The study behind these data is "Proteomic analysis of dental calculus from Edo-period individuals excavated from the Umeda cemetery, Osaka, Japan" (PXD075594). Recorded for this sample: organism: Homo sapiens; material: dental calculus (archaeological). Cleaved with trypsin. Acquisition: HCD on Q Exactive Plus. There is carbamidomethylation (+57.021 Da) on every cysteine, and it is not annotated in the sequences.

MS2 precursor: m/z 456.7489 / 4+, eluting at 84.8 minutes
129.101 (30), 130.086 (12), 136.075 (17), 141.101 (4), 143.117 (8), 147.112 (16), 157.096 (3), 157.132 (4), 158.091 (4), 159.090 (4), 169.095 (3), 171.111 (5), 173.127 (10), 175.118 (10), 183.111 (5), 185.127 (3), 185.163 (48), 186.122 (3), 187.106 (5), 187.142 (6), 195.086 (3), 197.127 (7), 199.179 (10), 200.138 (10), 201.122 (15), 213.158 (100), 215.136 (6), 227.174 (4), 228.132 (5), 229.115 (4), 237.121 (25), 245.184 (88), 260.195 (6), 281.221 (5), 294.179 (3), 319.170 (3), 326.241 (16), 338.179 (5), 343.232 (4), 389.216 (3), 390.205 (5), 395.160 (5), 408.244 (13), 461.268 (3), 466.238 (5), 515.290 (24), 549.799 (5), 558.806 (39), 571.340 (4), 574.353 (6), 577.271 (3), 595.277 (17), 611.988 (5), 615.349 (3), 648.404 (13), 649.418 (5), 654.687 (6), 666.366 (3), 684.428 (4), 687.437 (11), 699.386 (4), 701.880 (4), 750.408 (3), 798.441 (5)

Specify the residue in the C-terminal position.
R = arginine.

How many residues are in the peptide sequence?
Residue count: 18.

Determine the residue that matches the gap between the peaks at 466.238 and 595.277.
Observed 129.039, residue mass 129.043, matched to glutamate (E).

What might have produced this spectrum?
TVHGAEISDVVRAVASGR (0.99)

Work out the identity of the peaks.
[(158.091, "y1-NH3"), (173.127, "a2"), (175.118, "y1"), (183.111, "b2-H2O"), (201.122, "b2"), (319.170, "y3"), (338.179, "b3"), (390.205, "y4"), (408.244, "y8^2"), (466.238, "b5"), (515.290, "y10^2"), (549.799, "y11-H2O^2"), (558.806, "y11^2"), (577.271, "b6-H2O"), (595.277, "b6"), (615.349, "y12^2"), (699.386, "y7-NH3")]

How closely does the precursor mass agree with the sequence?
Calculation gives m/z 456.7485, hence an error of +0.8 ppm.